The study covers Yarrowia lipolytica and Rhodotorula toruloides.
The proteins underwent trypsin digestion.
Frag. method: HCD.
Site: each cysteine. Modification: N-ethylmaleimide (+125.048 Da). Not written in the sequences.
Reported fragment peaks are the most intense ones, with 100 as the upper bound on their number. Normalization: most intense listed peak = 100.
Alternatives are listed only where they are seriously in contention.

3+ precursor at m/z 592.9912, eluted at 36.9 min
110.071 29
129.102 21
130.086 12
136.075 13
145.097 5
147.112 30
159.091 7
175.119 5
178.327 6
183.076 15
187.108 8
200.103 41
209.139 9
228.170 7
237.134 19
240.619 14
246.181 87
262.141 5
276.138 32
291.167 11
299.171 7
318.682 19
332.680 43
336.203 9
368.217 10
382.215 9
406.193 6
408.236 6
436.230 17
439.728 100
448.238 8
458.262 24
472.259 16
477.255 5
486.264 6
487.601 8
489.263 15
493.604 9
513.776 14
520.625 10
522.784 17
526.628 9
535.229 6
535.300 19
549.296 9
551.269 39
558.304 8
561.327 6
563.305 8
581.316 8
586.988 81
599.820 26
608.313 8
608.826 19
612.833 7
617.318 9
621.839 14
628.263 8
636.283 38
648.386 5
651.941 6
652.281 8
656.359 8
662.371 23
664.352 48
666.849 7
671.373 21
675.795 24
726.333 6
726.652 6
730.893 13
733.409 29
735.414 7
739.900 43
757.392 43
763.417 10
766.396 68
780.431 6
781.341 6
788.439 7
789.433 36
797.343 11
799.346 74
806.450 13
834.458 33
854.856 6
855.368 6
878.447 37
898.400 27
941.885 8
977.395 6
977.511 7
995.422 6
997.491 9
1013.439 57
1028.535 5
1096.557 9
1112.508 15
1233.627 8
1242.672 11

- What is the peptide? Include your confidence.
  AQVHVLTGHTATISDVK, 0.99

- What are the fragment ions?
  {"110.071": "Imm-H", "129.102": "y1-H2O", "130.086": "y1-NH3", "147.112": "y1", "183.076": "b2-NH3", "200.103": "b2", "209.139": "int VH-CO", "228.170": "y2-H2O", "237.134": "int VH", "246.181": "y2", "299.171": "b3", "336.203": "int VHV", "408.236": "a4", "436.230": "b4", "448.238": "y4", "472.259": "b9 2+", "477.255": "y9-H2O 2+", "486.264": "y9 2+", "493.604": "y14 3+", "513.776": "b10-H2O 2+", "522.784": "b10 2+", "526.628": "y15 3+", "535.300": "b5", "549.296": "b11-H2O 2+", "558.304": "b11 2+", "561.327": "y5", "586.988": "prec-H2O 3+", "599.820": "b12-H2O 2+", "608.826": "b12 2+", "612.833": "y12-H2O 2+", "621.839": "y12 2+", "648.386": "b6", "656.359": "b13-H2O 2+", "662.371": "y6", "671.373": "y13 2+", "730.893": "y14-H2O 2+", "733.409": "y7", "739.900": "y14 2+", "757.392": "b15-H2O 2+", "766.396": "b15 2+", "780.431": "y15-H2O 2+", "788.439": "b8-H2O", "789.433": "y15 2+", "806.450": "b8", "834.458": "y8", "1028.535": "y10", "1242.672": "y12"}
Looks chimeric with: REHGALVDVYTEDGSK (3+), giving y3 291.167, y4 406.193, b5 551.269, y6 636.283, b6 664.352, b7 763.417, y7 799.346, b8 878.447, b9 977.511, y9 1013.439, y10 1112.508